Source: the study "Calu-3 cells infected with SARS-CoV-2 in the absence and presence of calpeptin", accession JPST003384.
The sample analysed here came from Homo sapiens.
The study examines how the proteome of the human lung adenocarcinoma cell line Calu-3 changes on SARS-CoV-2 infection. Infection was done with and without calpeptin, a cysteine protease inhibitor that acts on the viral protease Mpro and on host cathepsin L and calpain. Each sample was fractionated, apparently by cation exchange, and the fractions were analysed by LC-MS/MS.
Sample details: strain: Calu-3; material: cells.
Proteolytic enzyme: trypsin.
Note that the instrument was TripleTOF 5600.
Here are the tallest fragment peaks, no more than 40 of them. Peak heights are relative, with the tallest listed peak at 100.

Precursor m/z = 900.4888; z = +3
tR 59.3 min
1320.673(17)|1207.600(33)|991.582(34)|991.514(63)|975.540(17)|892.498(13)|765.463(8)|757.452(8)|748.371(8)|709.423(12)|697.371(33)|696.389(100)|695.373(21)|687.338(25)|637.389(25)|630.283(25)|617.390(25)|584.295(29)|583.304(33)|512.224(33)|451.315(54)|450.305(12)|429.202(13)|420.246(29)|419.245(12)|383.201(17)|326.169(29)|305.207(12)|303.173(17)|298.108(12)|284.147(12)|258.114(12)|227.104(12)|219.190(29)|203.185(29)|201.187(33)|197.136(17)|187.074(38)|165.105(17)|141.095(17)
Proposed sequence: [iTRAQ8plex]-DYIPVEGELLFQPGEAWK[iTRAQ8plex]
Est. probability: 0.99
Could also be: none in contention
Modified residues: an iTRAQ 8-plex tag on the N-terminus and an iTRAQ 8-plex tag on K18
Chemical formula: C113[13C]14H191N27[15N]2O35
Calculated mass: 2698.4468 Da
Precursor error: -0.8 ppm
Intensity explained: 35%
Backbone bonds with an ion: 9 of 17
Protein: Integrin beta-4 (ITGB4, P16144)
Position in protein: 1038-1055
Organism: Homo sapiens
Order taken from the database: P4-V5, E6-E8, L10-G14, E15-A16
Identified fragments: 696.389 b3, 451.315 y1, 583.304 b2, 1207.600 b8, 326.169 internal-PVE, 420.246 b1, 637.389 y2, 1320.673 b9, 892.498 b5, 419.245 y4++